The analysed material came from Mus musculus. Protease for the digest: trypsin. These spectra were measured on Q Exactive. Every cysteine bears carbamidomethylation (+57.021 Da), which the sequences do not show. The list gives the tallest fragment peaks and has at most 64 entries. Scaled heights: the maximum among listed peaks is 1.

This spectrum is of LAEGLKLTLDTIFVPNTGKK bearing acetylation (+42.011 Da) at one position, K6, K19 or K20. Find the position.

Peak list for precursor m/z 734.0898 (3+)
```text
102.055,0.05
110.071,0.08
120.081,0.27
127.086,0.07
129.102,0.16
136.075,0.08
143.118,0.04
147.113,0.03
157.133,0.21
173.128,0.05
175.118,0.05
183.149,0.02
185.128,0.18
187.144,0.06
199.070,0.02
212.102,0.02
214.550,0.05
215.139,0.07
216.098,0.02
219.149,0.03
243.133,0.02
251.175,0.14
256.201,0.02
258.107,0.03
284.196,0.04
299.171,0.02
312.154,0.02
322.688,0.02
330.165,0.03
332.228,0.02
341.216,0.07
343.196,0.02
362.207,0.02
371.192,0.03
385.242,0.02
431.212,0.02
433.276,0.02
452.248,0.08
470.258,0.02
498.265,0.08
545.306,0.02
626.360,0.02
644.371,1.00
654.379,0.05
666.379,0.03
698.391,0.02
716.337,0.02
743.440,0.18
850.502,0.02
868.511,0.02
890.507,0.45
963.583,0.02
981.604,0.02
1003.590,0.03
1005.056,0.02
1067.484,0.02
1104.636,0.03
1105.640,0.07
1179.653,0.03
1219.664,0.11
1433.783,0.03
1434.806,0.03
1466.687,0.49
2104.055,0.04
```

Putting the modification on K6 matches y6 at 644.371, y7 at 743.440 and y8 at 890.507; putting it on K19 does not. The site that agrees with y6 at 644.371, y7 at 743.440 and y8 at 890.507 is K6 and not K20. K6 is the modified position, so the peptide reads LAEGLK[Acetyl]LTLDTIFVPNTGKK.

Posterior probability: 0.99
Interpreted peaks: {"Imm-E": 102.055, "Imm-F": 120.081, "y1-H2O": 129.102, "Imm-K(ac)": 143.118, "y1": 147.113, "a2": 157.133, "b2": 185.128, "LT-CO internal": 187.144, "PN internal": 212.102, "LT internal": 215.139, "NT internal": 216.098, "LK[Acetyl]-CO internal": 256.201, "AEG internal": 258.107, "LK[Acetyl] internal": 284.196, "TLD-H2O internal": 312.154, "y6++": 322.688, "TLD internal": 330.165, "y3": 332.228, "GLK[Acetyl] internal": 341.216, "a4": 343.196, "TIF internal": 362.207, "b4": 371.192, "K[Acetyl]LT internal": 385.242, "TLDT internal": 431.212, "y4": 433.276, "EGLK[Acetyl] internal": 470.258, "PNTGK internal": 498.265, "y6-H2O": 626.360, "y6": 644.371, "b6": 654.379, "y7": 743.440, "b8-H2O": 850.502, "b8": 868.511, "y8": 890.507, "b9-H2O": 963.583, "b9": 981.604, "y9": 1003.590, "y10": 1104.636, "b11-H2O": 1179.653, "y11": 1219.664, "y13": 1433.783}